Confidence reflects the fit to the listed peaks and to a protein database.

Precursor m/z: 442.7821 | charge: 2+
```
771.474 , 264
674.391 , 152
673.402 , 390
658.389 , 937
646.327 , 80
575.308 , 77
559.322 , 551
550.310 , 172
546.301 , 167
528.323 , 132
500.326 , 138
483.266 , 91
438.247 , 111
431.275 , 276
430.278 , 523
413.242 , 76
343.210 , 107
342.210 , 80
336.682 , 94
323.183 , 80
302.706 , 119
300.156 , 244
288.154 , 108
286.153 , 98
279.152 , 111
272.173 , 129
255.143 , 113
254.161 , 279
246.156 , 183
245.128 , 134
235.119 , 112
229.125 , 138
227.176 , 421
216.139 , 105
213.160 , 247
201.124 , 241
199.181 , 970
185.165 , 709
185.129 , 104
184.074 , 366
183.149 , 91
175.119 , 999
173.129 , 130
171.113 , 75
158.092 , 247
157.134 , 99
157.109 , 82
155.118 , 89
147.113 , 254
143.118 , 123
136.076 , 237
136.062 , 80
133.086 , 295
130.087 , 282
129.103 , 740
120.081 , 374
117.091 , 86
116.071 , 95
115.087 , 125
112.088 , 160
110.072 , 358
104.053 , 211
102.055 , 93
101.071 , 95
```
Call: ILVEAIAR
How sure: confident
Mods: none | Molecular formula: C40H73N11O11 | Monoisotopic mass: 883.5491 Da | Precursor error: +0.6 ppm | Explained intensity: 39% | Bonds covered: 6 of 7 | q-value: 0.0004 | Source protein: Multifunctional protein pyr-3 (pyr-3, Q7S8A6) | Location: 1482-1489 | Protein's organism: Neurospora crassa | Neutral mass: 883.550 Da
Explained peaks: 102.055 immonium E; 112.088 immonium R-NH3; 157.109 y1-H2O; 158.092 y1-NH3; 175.119 y1; 199.181 a2; 227.176 b2; 246.156 y2; 300.156 internal-VEA; 342.210 y3-NH3; 413.242 internal-LVEA; 430.278 y4; 559.322 y5; 658.389 y6; 771.474 y7

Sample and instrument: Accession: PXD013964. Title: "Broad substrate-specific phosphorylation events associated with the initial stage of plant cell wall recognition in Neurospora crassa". Origin (species): Neurospora crassa. Experimental condition: strain: FGSC 2489; genotype: wild type; medium: Vogel's salts, pre-grown on 2% sucrose; treatment: glucomannodextrins; dose: 2 mM; time: 2 minute; extract: IMAC phosphopeptide enrichment. The proteins underwent trypsin digestion. Note that the instrument was Q Exactive.